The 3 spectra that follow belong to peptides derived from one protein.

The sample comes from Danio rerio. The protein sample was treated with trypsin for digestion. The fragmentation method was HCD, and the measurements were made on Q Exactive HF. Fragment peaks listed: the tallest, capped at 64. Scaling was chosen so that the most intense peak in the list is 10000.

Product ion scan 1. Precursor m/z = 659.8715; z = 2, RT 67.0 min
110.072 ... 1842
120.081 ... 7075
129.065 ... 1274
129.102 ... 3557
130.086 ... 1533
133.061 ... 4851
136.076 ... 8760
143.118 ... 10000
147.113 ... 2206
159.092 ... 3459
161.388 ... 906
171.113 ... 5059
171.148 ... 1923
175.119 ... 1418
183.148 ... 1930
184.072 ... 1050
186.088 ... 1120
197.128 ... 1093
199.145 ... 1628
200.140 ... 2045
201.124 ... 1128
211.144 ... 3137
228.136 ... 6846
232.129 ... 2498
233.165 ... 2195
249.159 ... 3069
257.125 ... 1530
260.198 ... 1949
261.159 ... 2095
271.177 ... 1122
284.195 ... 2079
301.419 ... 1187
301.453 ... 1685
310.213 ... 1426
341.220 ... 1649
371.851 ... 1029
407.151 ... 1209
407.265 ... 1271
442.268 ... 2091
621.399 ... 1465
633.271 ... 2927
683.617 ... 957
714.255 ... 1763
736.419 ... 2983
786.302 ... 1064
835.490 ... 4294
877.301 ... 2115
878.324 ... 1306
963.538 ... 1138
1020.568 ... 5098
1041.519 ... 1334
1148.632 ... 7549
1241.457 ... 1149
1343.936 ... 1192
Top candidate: AVGAGQVDLTFLK 99%
Fragment matches: 143.118: a2 | 1148.632: y11 | 120.081: imm(F) | 228.136: b3 | 1020.568: y9 | 171.113: b2 | 835.490: y7 | 129.102: y1-H2O | 736.419: y6 | 147.113: y1 | 233.165: internal FL-CO | 261.159: internal FL | 200.140: a3 | 260.198: y2 | 130.086: y1-NH3 | 257.125: internal AGQ | 621.399: y5 | 1041.519: b11-H2O | 129.065: internal GA | 407.265: y3 | 963.538: y8 | 186.088: internal GQ

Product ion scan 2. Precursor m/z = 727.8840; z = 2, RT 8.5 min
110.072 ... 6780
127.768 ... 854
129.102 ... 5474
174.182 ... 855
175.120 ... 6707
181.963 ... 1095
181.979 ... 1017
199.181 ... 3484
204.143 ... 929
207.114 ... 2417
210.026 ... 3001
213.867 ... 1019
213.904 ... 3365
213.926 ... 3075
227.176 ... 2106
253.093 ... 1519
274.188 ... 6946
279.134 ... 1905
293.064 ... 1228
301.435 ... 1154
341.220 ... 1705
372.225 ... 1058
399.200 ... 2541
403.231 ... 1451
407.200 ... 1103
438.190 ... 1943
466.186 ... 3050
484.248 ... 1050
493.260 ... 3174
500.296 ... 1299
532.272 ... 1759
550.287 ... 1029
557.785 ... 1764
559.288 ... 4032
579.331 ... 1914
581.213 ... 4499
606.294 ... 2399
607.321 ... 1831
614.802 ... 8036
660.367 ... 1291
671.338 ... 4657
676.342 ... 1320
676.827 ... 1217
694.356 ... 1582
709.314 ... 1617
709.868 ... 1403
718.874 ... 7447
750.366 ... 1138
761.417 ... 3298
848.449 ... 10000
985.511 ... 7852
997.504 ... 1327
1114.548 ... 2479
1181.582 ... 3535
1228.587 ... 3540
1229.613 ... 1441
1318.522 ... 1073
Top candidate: LLNEHSTKEEVR 99%
Fragment matches: 848.449: y7 | 614.802: y10²⁺ | 985.511: y8 | 718.874: precursor-H2O²⁺ | 274.188: y2 | 110.072: imm(H) | 175.120: y1 | 671.338: y11²⁺ | 1228.587: y10 | 1181.582: b10 | 199.181: a2 | 761.417: y6 | 493.260: y8²⁺ | 1114.548: y9 | 606.294: y10-NH3²⁺ | 227.176: b2 | 579.331: a5 | 607.321: b5 | 557.785: y9²⁺ | 532.272: y4 | 341.220: b3 | 694.356: b6 | 403.231: y3 | 676.342: b6-H2O | 660.367: y5 | 484.248: y8-H2O²⁺

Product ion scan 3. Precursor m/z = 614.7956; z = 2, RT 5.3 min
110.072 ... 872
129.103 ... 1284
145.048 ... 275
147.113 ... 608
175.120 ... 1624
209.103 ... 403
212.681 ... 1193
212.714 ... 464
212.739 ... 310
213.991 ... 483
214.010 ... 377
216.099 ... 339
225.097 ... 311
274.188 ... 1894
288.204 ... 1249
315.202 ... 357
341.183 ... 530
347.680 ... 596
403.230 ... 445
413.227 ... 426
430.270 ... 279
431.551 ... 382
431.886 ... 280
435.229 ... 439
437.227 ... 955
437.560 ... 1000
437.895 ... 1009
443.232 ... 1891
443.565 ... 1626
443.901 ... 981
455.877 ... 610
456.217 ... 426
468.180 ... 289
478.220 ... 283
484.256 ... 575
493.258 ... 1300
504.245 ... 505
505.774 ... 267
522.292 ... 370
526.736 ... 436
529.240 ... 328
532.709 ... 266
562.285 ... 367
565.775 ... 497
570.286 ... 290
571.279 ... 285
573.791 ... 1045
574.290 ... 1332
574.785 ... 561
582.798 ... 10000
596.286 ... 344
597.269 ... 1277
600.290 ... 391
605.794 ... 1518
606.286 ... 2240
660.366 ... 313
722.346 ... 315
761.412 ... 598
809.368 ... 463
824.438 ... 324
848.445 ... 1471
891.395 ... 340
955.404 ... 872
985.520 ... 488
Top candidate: NEHSTKEEVR 90%
Fragment matches: 606.286: precursor-NH3²⁺ | 274.188: y2 | 175.120: y1 | 605.794: precursor-H2O²⁺ | 848.445: y7 | 493.258: y8²⁺ | 110.072: imm(H) | 955.404: b8 | 761.412: y6 | 484.256: y8-H2O²⁺ | 985.520: y8 | 403.230: y3 | 216.099: a2 | 660.366: y5 | 468.180: b4

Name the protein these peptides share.
Uncharacterized protein col6a3 isoform X1 (col6a3, A0AC58GGD6).